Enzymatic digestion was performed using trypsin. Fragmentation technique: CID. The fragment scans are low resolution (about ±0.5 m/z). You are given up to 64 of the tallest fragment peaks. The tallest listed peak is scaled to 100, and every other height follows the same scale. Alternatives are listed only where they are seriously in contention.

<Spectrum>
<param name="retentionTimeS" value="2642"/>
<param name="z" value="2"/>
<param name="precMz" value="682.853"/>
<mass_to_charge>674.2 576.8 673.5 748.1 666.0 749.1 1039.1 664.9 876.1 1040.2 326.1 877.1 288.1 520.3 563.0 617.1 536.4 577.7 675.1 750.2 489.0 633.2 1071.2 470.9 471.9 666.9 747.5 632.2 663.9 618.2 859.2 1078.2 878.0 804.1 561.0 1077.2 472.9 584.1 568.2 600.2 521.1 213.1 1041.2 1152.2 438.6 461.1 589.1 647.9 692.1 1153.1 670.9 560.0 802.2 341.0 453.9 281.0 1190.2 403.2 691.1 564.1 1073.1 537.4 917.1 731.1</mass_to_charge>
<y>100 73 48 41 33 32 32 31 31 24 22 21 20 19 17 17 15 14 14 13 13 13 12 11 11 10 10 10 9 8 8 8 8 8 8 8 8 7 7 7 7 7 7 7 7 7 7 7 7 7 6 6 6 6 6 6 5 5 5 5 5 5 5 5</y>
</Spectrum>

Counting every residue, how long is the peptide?
It contains 11 residues.

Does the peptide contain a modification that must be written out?
Modified: yes (carbamidomethylation on C8).

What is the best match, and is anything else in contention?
{"VLLYQGQC(cam)DLR": 0.99}

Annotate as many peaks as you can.
213.1 [b2+], 288.1 [y2+], 326.1 [b3+], 403.2 [y3+], 438.6 [y7++], 461.1 [a4+], 470.9 [b4-H2O+], 489.0 [b4+], 520.3 [y8++], 563.0 [y4+], 564.1 [y4+ iso1], 576.8 [y9++], 589.1 [a5+], 600.2 [b5-NH3+], 617.1 [b5+], 618.2 [b5+ iso1], 633.2 [y10++], 673.5 [precursor-H2O++], 691.1 [y5+], 731.1 [y6-NH3+], 748.1 [y6+], 802.2 [b7+], 859.2 [y7-NH3+], 876.1 [y7+], 877.1 [y7+ iso1], 1039.1 [y8+], 1040.2 [y8+ iso1], 1077.2 [b9+], 1152.2 [y9+], 1190.2 [b10+]

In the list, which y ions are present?
y2, y3, y4, y5, y6, y7, y8, y9 and y10.